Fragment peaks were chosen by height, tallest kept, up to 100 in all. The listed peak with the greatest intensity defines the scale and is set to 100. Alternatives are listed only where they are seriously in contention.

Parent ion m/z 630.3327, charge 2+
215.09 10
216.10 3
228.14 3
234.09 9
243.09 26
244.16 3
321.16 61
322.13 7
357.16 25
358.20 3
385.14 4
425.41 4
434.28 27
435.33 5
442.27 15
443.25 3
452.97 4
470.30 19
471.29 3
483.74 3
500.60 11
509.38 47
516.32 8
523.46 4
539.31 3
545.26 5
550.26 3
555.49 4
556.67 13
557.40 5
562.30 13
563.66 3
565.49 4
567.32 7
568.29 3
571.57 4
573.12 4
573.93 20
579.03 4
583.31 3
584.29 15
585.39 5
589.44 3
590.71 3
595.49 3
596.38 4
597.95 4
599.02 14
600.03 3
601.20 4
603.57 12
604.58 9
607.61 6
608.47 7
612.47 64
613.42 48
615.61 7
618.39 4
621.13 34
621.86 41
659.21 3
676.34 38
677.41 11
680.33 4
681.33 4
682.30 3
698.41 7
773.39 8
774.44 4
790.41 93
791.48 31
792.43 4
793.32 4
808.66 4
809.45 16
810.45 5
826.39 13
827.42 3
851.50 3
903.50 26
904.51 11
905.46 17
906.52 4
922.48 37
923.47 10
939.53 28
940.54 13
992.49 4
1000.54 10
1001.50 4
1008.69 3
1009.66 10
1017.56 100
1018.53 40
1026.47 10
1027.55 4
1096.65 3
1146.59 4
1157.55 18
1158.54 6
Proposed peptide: IENLNNQISSK
Posterior probability: 0.99
Formula: C52H90N16O20
Error: -0.7 ppm
Matched intensity: 67%
Cleavages seen: 9 of 10
Order taken from the database: S10-K11
Assigned peaks:
215.09	a2
234.09	y2
243.09	b2
321.16	y3
357.16	b3
358.20	b3 13C
434.28	y4
435.33	y4 13C
442.27	a4
470.30	b4
471.29	b4 13C
509.38	y9^2
545.26	y5-NH3
562.30	y5
567.32	b5-NH3
568.29	b5-NH3 13C
573.93	y10^2
584.29	b5
585.39	b5 13C
621.13	precursor-H2O^2
676.34	y6
677.41	y6 13C
680.33	b6-H2O
681.33	b6-NH3
698.41	b6
773.39	y7-NH3
774.44	y7-NH3 13C
790.41	y7
791.48	y7 13C
809.45	b7-NH3
810.45	b7-NH3 13C
826.39	b7
827.42	b7 13C
903.50	y8
904.51	y8 13C
922.48	b8-NH3
923.47	b8-NH3 13C
939.53	b8
940.54	b8 13C
1000.54	y9-NH3
1001.50	y9-NH3 13C
1017.56	y9
1018.53	y9 13C
1026.47	b9
1027.55	b9 13C
1146.59	y10

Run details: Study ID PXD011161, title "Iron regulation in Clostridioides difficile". Sample organism: Clostridioides difficile 050-P50-2011. Proteins were cut into peptides with trypsin. Instrument: LTQ Orbitrap Elite (fragmentation by CID). Low-resolution MS/MS; allow 0.5 m/z on fragment masses.